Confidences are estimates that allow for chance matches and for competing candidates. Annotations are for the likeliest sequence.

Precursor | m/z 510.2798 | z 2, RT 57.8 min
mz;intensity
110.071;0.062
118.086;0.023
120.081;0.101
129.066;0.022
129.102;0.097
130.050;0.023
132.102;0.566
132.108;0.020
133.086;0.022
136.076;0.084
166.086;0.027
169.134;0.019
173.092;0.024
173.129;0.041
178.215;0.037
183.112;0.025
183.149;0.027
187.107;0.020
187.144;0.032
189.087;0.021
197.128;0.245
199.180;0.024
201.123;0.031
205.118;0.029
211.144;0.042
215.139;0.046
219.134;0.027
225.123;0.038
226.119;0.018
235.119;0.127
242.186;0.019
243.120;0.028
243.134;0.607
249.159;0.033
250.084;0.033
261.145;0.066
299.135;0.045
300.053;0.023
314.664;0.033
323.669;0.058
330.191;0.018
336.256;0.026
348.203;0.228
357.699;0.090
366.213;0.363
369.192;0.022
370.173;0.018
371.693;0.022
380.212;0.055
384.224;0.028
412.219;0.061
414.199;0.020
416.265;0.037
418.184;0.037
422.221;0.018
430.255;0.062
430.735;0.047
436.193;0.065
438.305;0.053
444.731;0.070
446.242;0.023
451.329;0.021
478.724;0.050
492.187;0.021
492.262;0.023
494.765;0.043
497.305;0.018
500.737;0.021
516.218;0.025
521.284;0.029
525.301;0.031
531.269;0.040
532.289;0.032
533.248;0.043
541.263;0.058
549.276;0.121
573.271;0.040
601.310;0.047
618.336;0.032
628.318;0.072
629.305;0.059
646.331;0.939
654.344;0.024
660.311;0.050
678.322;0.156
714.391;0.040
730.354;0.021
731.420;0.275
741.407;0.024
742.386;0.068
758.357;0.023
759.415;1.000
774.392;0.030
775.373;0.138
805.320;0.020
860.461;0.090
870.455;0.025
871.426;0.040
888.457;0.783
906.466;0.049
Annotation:
132.10,y1
261.15,y2
906.47,y8
211.14,b2
348.20,b3
532.29,b5
646.33,b6
323.67,b6 2+
759.42,b7
380.21,b7 2+
888.46,b8
444.73,b8 2+
243.13,y2-H2O
654.34,y6-H2O
330.19,b3-H2O
628.32,b6-H2O
629.31,b6-NH3
314.66,b6-H2O 2+
741.41,b7-H2O
742.39,b7-NH3
870.46,b8-H2O
871.43,b8-NH3
183.15,a2
618.34,a6
731.42,a7
860.46,a8
235.12,int PH
299.14,int PSN
412.22,int PSNI
436.19,int HPSN
533.25,int PHPSN
541.26,int PSNIE
110.07,imm H
Peptide call: IPHPSNIEI
Estimated probability: 99%
Other candidates: n/a
Chemical formula: C46H74N12O14 | Theoretical neutral mass: 1018.5447 Da | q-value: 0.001 | Protein match: Hypoxia-inducible factor 1-alpha (HIF1A, Q16665) | Position in protein: 227-235 | Protein's organism: Homo sapiens | Observed mass: 1018.545 Da

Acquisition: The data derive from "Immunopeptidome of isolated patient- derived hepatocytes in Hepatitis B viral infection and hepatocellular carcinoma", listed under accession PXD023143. organism=Homo sapiens. Recorded for this sample: extract: HLA-I bound peptides (immunoprecipitation). Protease treatment was omitted before the peptides were measured. Recorded with HCD fragmentation (instrument: Orbitrap Fusion Lumos).